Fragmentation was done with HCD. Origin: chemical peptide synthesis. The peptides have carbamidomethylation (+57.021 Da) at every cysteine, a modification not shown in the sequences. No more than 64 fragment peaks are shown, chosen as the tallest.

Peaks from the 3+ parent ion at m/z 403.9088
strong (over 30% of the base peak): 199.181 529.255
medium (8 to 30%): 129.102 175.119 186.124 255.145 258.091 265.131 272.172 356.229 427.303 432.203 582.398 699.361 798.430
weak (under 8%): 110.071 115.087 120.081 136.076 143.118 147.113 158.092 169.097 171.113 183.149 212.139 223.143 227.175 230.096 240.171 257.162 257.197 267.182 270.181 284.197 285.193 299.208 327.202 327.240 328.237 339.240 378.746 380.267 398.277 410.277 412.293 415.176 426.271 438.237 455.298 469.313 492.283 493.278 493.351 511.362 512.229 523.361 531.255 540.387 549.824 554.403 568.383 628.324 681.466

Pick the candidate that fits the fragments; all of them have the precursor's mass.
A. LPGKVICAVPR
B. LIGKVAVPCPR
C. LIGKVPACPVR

Result: B, LIGKVAVPCPR.

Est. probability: 0.99
What each peak is: int(IG-CO) at 143.118, y1-NH3+ at 158.092, int(IG) at 171.113, y1+ at 175.119, int(GK) at 186.124, a2+ at 199.181, b2+ at 227.175, int(PC-CO) at 230.096, y2-NH3+ at 255.145, int(PC) at 258.091, y4++ at 265.131, int(VAV) at 270.181, y2+ at 272.172, b3+ at 284.197, int(GKV) at 285.193, int(IGK) at 299.208, int(GKVA) at 356.229, int(IGKV) at 398.277, b4+ at 412.293, y3-NH3+ at 415.176, y3+ at 432.203, b5-H2O+ at 493.351, b5+ at 511.362, y4-NH3+ at 512.229, y4+ at 529.255, a6+ at 554.403, b6+ at 582.398, y5+ at 628.324, b7+ at 681.466, y6+ at 699.361, y7+ at 798.430